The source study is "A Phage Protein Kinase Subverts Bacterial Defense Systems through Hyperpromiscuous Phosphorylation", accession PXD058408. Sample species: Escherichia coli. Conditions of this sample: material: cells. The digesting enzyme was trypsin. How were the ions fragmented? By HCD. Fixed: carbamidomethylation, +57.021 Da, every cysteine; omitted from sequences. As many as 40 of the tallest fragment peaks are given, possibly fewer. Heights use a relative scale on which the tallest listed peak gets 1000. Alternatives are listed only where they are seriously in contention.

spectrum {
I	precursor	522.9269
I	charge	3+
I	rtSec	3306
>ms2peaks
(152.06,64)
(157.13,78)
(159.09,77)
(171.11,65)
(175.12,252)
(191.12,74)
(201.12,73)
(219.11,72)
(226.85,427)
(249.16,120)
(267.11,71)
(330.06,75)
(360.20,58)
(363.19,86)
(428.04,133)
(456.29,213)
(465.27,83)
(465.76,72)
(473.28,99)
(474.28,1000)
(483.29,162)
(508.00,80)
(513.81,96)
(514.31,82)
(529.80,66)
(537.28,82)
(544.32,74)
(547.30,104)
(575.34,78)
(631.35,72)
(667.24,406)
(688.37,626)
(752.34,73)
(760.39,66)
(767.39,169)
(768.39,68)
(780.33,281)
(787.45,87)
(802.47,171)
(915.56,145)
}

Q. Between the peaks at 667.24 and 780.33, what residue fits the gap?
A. The spacing comes out at 113.09. That corresponds to leucine or isoleucine (L/I), residue mass 113.08.

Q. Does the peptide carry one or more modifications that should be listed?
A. No, none to report.

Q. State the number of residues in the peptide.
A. Its length is 16 residues.

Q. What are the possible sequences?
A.
1. DHGEGGNLVGSALQGR (almost certain, 99%)

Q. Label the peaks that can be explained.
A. y7 688.37, b7 667.24, b8 780.33, y1 175.12, y4 473.28, y8 787.45, y5 544.32, y6 631.35, y3 360.20
Apparently also in the isolation window: KLNLLVTDK/2 at m/z 522.33, with y3 363.19, y5 575.34, y7 802.47, y8 915.56